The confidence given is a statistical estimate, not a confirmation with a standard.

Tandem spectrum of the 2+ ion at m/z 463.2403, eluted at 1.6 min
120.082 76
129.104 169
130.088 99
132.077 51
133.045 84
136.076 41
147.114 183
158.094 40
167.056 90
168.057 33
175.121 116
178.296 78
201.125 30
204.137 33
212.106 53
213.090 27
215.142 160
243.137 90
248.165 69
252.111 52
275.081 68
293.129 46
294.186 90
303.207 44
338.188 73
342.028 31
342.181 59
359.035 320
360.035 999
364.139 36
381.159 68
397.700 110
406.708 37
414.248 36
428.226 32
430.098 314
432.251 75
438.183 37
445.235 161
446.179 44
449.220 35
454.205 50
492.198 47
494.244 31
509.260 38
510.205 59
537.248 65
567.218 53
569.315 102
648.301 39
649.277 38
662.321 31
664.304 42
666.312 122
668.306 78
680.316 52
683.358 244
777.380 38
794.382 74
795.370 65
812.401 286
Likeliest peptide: IENHEGVK (secure, 99%)
Molecular formula: C39H64N12O14 | Calculated mass: 924.4665 Da | Observed mass: 924.466 Da | Residues whose order the peaks leave open: none
Peak assignments: 147.11: y1 | 303.21: y3 | 432.25: y4 | 569.32: y5 | 683.36: y6 | 342.18: y6++ | 812.40: y7 | 406.71: y7++ | 243.14: b2 | 494.24: b4 | 680.32: b6 | 129.10: y1-H2O | 130.09: y1-NH3 | 794.38: y7-H2O | 795.37: y7-NH3 | 397.70: y7-H2O++ | 215.14: a2 | 381.16: internal-ENH | 438.18: internal-NHEG | 510.21: internal-ENHE

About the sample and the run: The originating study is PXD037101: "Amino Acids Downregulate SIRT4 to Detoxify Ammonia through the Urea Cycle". Sample from Mus musculus. The study asks how amino acids regulate ammonia removal and shows that SIRT4 removes lysine carbamylation from ornithine transcarbamylase (OTC K307) to inactivate it. These two runs are carbamyl-lysine-enriched peptide analyses of mouse liver, used to screen for carbamylated proteins. The peptides come from proteins digested with trypsin. Setup: Orbitrap Fusion Lumos, HCD.